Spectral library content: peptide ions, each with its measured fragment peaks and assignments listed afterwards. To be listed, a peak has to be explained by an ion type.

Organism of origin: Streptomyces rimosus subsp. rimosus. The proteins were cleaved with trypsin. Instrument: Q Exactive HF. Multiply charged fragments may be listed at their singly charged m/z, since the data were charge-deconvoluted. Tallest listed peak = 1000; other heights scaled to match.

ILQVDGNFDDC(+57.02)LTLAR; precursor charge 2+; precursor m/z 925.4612
175.119 | 721 (y1+)
199.181 | 735 (a2+)
227.176 | 562 (b2+)
246.157 | 373 (y2+)
355.235 | 1000 (b3+)
359.241 | 376 (y3+)
460.290 | 286 (y4+)
733.404 | 609 (y6+)
848.432 | 261 (y7+)
963.461 | 304 (y8+)
1110.526 | 737 (y9+)
1224.575 | 299 (y10+)
1606.718 | 268 (y14-NH3+)
Chance of being right: 0.99

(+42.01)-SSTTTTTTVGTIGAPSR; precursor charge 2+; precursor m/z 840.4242
175.120 | 131 (y1+)
185.093 | 203 (int. PS)
199.072 | 44 (b2-H2O+)
300.120 | 262 (b3-H2O+)
318.129 | 68 (b3+)
342.178 | 118 (y3-NH3+)
359.205 | 486 (y3+)
401.167 | 431 (b4-H2O+)
419.180 | 99 (b4+)
430.244 | 237 (y4+)
487.265 | 477 (y5+)
502.216 | 426 (b5-H2O+)
600.347 | 205 (y6+)
603.263 | 393 (b6-H2O+)
621.276 | 51 (b6+)
701.396 | 160 (y7+)
704.311 | 161 (b7-H2O+)
758.418 | 1000 (y8+)
857.486 | 424 (y9+)
904.430 | 105 (b9-H2O+)
958.535 | 483 (y10+)
1059.583 | 507 (y11+)
1160.631 | 468 (y12+)
1261.681 | 363 (y13+)
1362.729 | 107 (y14+)
Chance of being right: 0.99

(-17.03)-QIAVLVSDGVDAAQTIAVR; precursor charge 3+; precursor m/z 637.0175
143.081 | 67 (int. AA)
143.118 | 231 (int. AV-CO)
157.134 | 53 (int. IA-CO)
158.092 | 75 (y1-NH3+)
171.113 | 102 (int. AV)
175.120 | 453 (y1+)
185.128 | 70 (int. IA)
185.166 | 366 (int. VL-CO)
187.071 | 134 (int. DA)
197.129 | 132 (a2+)
200.103 | 79 (int. AQ)
203.066 | 70 (int. SD)
213.160 | 201 (int. VL)
215.140 | 113 (int. TI)
260.089 | 225 (int. SDG)
268.166 | 97 (a3+)
272.124 | 87 (int. DGV)
274.188 | 96 (y2+)
284.198 | 52 (int. IAV)
286.142 | 68 (int. VDA)
296.161 | 391 (b3+)
345.226 | 349 (y3+)
359.155 | 131 (int. VSDG)
367.236 | 605 (a4+)
387.153 | 52 (int. DGVD)
395.230 | 1000 (b4+)
458.310 | 212 (y4+)
508.314 | 293 (b5+)
559.359 | 456 (y5+)
687.419 | 588 (y6+)
758.456 | 499 (y7+)
811.484 | 54 (y8-H2O+)
829.492 | 365 (y8+)
926.512 | 224 (y9-H2O+)
944.519 | 997 (y9+)
1100.606 | 97 (y11+)
1215.637 | 59 (y12+)
1284.657 | 57 (y13-H2O+)
Chance of being right: 0.99

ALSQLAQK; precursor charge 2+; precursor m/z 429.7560
60.045 | 53 (immonium S)
84.045 | 58 (immonium Q-NH3)
84.082 | 94 (immonium K-NH3)
86.097 | 1000 (immonium L/I)
101.072 | 120 (immonium Q)
129.103 | 185 (y1-H2O+)
130.087 | 71 (y1-NH3+)
147.113 | 162 (y1+)
157.134 | 954 (a2+)
173.129 | 349 (int. LS-CO)
185.129 | 324 (b2+)
200.103 | 310 (int. AQ)
201.124 | 156 (int. LS)
216.098 | 192 (int. SQ)
254.148 | 26 (b3-H2O+)
257.162 | 65 (y2-H2O+)
258.145 | 104 (y2-NH3+)
272.160 | 105 (b3+)
275.172 | 99 (y2+)
313.188 | 57 (int. QLA)
329.183 | 170 (y3-NH3+)
346.209 | 161 (y3+)
400.222 | 88 (b4+)
459.293 | 148 (y4+)
570.327 | 49 (y5-NH3+)
587.348 | 63 (y5+)
657.358 | 35 (y6-NH3+)
674.385 | 430 (y6+)
Chance of being right: 0.99

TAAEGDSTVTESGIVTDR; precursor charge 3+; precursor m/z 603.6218
145.097 | 249 (a2+)
158.093 | 115 (y1-NH3+)
173.092 | 257 (b2+)
175.119 | 1000 (y1+)
244.129 | 114 (b3+)
391.195 | 231 (y3+)
490.262 | 524 (y4+)
660.367 | 329 (y6+)
715.293 | 90 (b8-H2O+)
747.398 | 490 (y7+)
876.440 | 217 (y8+)
977.495 | 301 (y9+)
Chance of being right: 0.99